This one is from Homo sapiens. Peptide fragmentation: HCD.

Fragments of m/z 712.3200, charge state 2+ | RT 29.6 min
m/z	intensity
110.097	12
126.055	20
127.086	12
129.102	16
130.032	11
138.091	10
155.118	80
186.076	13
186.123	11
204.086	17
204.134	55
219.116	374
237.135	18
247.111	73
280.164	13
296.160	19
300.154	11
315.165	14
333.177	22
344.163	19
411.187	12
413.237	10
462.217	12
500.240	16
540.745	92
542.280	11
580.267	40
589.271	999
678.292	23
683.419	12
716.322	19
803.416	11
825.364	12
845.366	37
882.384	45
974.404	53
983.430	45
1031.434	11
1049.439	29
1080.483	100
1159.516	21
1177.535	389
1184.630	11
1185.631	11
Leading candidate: M[Oxidation]VPPTGFSEEEGK (99%)
Modified residues: oxidation on M1
Chemical formula: C61H94N14O23S
Theoretical neutral mass: 1422.6337 Da
Precursor mass error: -5.8 ppm
Intensity explained: 84%
Bonds covered: 9 of 12
From protein: Brevican core protein (BCAN, Q96GW7)
Order not shown by the fragments: M1-V2, S8-E9, G12-K13
Assigned peaks: y1-H2O (129.102), y2-H2O (186.123), y2 (204.134), a2 (219.116), b2 (247.111), b3-CH4SO (280.164), int(PPT) (296.160), y3-H2O (315.165), y3 (333.177), b3 (344.163), y4 (462.217), y10++ (540.745), y11-H2O++ (580.267), y11++ (589.271), y6 (678.292), y7 (825.364), y8 (882.384), y9 (983.430), y10 (1080.483), y11-H2O (1159.516), y11 (1177.535)